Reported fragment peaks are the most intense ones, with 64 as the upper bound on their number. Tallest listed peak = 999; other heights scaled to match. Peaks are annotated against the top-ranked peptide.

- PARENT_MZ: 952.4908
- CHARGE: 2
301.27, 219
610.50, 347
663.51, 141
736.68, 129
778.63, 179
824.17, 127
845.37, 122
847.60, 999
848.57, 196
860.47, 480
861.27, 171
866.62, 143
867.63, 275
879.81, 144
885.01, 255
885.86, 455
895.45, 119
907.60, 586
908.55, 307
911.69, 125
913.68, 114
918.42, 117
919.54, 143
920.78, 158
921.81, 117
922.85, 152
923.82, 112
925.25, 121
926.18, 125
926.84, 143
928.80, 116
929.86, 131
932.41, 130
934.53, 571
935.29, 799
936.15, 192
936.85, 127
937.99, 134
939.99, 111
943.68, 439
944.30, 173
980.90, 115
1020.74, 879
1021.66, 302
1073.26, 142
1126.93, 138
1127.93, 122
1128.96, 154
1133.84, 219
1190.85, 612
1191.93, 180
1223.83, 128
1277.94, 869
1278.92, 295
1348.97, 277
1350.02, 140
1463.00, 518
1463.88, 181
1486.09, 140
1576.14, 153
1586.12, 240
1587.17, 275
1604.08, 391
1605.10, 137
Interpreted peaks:
y(6): 663.51
y(7): 778.63
y(8): 907.60
y(9): 1020.74
y(10): 1133.84
y(11): 1190.85
y(12): 1277.94
y(13): 1348.97
y(14): 1463.00
y(15): 1576.14
y(16) 2+: 845.37
b(11): 1126.93
b(15): 1604.08
b(6)-NH3: 610.50
b(9)-H2O: 866.62
b(9)-NH3: 867.63
b(12)-H2O: 1223.83
y(3) or a(3): 301.27
p-H2O 2+: 943.68
y(8) isotope: 908.55
y(9) isotope: 1021.66
b(11) isotope: 1127.93
y(11) isotope: 1191.93
y(12) isotope: 1278.92
y(13) isotope: 1350.02
y(14) isotope: 1463.88
b(15) isotope: 1605.10
Best candidate: QSLINASGIIEDNFTPGK
How sure: almost certain
Formula: C83H134N22O29
Mass error: -0.9 ppm
Backbone bonds with an ion: 12 of 17
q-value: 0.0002
Organism: Selaginella moellendorffii

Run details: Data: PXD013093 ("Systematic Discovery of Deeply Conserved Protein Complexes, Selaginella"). The material is from Selaginella moellendorffii. Experimental condition: run type: fraction series; material: green tissue; extract: native protein extract, size exclusion chromatography; fraction: SEC fraction 04. Digestion protease: trypsin. Analysis was carried out on Orbitrap Fusion Lumos. MS2 resolution: low (0.5 m/z tolerance).